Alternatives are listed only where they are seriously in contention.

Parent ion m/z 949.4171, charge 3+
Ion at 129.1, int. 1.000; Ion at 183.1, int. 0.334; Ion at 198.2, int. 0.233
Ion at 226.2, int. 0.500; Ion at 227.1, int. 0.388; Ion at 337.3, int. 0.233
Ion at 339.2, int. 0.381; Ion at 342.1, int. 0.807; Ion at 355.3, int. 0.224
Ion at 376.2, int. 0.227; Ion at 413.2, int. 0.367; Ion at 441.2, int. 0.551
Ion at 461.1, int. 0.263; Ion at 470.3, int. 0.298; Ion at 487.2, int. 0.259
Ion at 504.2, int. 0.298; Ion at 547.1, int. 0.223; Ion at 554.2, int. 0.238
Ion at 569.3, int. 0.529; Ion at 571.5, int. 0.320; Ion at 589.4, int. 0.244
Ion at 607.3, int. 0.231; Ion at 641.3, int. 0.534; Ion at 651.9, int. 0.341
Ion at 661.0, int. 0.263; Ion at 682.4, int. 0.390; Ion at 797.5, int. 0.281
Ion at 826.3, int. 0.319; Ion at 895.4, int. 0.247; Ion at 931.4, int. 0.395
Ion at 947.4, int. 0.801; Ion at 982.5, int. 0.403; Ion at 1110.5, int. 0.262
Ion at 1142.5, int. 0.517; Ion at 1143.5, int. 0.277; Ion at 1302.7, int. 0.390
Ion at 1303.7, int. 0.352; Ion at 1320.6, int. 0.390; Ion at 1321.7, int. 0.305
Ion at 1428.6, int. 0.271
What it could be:
1. KPEDVLDDDDAGSAPLKSS[Phospho]GQHQNDK | 75%
2. KPEDVLDDDDAGSAPLKS[Phospho]SGQHQNDK | 20%
These differ only in where the modification sits.
Protein: Basigin (BSG, P35613); Protein positions: 350-375; Observed mass: 2845.229 Da
Identified fragments (first sequence): y3 = 376.2; y4 = 504.2; y5 = 641.3; y7 = 826.3; y11 = 1321.7; b2 = 226.2; b3 = 355.3; b4 = 470.3; b5 = 569.3; b6 = 682.4; b6^2 = 342.1; b7 = 797.5; b10 = 1142.5; b14 = 1428.6; y1-H2O = 129.1; y4-NH3 = 487.2; y9-H3PO4 = 982.5; y10-H3PO4 = 1110.5; y12-H3PO4 = 1320.6; b3-H2O = 337.3; a2 = 198.2; b11^2 or y17^3 = 607.3; y12-H3PO4^2 or b20-H3PO4^3 = 661.0; y8-H3PO4 or b8-NH3 = 895.4; b10 M+1 = 1143.5

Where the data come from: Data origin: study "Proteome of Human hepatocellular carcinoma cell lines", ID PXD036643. The sample was obtained from Homo sapiens. Cells lysed in T-PER with sonication, FASP trypsin digestion, high-pH reversed-phase tip fractionation into six fractions; nanoLC C18 80-min gradient on Orbitrap Fusion Lumos, DDA with HCD and ion-trap MS2. The sample: run type: fraction series; strain: HCCLM3; material: cultured cells; health: hepatocellular carcinoma; medium: DMEM with 10% fetal bovine serum; extract: whole-cell lysate tryptic peptides, high-pH reversed-phase fractionated; fraction: 1. Proteins were digested with trypsin. Fragmentation: HCD. Fragment masses are of low resolution, good to about 0.5 m/z.